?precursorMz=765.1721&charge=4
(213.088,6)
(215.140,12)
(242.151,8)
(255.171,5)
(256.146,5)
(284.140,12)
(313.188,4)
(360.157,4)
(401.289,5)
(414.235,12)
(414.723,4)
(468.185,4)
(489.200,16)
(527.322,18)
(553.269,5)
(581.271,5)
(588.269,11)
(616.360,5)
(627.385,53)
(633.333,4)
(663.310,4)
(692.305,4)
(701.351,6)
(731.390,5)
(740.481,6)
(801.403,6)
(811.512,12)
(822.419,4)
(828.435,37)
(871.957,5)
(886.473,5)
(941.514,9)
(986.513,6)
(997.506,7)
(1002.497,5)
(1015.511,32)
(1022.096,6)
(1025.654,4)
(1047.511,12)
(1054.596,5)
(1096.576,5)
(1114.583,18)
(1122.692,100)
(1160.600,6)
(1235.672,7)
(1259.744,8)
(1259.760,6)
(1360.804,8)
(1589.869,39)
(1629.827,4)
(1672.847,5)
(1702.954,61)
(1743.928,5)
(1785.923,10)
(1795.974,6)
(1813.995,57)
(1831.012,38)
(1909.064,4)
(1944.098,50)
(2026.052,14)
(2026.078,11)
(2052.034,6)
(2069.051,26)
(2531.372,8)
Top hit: TLAQLPDFEVIQLNDTHPTIAIPELLR
Estimated confidence: 99%
Lower-ranked matches: -
Formula: C139H225N35O42; Monoisotopic mass: 3056.6546 Da; Precursor mass error: +1.5 ppm; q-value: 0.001; Protein match: Alpha-1,4 glucan phosphorylase (malP, A0A7H8UC67); Position in protein: 294-320; Species: Enterobacter cloacae
Peak annotations:
ion	m/z
internal PD	213.088
b2	215.140
internal QL	242.151
internal LAQ	313.188
internal PDF	360.157
y3	401.289
b4	414.235
internal NDTH	468.185
internal PDFE	489.200
b5	527.322
internal PDFEV	588.269
y5	627.385
internal PDFEVI	701.351
y6	740.481
y7	811.512
b8	886.473
b9-H2O	997.506
b9	1015.511
y18++	1022.096
y9	1025.654
b10-H2O	1096.576
b10	1114.583
y10	1122.692
y11	1259.744
y12	1360.804
y14	1589.869
y15	1702.954
y16-NH3	1813.995
y16	1831.012
y17	1944.098
y22	2531.372

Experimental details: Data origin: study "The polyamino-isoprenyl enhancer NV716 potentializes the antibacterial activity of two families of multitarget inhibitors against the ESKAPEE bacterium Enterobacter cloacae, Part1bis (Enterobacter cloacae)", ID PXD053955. The analysed material came from Enterobacter cloacae. Sample conditions: strain: ATCC 23355; material: cell lysate; extract: streptavidin enrichment of click-labelled proteins. Digested with trypsin. What were the spectra measured on? Q Exactive Plus. Charge deconvolution was applied to those fragments whose charge was readable.